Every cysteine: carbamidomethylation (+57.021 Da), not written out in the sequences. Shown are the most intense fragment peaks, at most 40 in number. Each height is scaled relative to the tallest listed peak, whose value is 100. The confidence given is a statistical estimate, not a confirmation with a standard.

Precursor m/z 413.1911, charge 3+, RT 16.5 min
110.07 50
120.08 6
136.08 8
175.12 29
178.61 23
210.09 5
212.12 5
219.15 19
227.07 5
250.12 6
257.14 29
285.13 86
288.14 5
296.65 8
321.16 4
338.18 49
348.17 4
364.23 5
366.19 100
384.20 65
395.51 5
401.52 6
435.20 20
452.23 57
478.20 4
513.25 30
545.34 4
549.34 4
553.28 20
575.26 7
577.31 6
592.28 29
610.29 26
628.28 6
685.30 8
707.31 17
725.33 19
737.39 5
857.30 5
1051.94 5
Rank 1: HFVEN(deam)GTNYR
How sure: 0.99
Monoisotopic mass: 1236.5524 Da | Matched intensity: 84% | Protein match: P2X purinoceptor 1 (P2RX1, P51575) | Residues: 296-305 | Protein's organism: Homo sapiens
Annotation: 175.12 [y(1)+], 338.18 [y(2)+], 452.23 [y(3)+], 553.28 [y(4)+], 610.29 [y(5)+], 725.33 [y(6)+], 285.13 [b(2)+], 384.20 [b(3)+], 513.25 [b(4)+], 628.28 [b(5)+], 685.30 [b(6)+], 321.16 [y(2)-NH3+], 435.20 [y(3)-NH3+], 592.28 [y(5)-H2O+], 296.65 [y(5)-H2O++], 707.31 [y(6)-H2O+], 366.19 [b(3)-H2O+], 257.14 [a(2)+], 110.07 [imm. H], 120.08 [imm. F], 136.08 [imm. Y]

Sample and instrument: Sample from Homo sapiens. Proteins were cut into peptides with trypsin. Acquired with HCD fragmentation.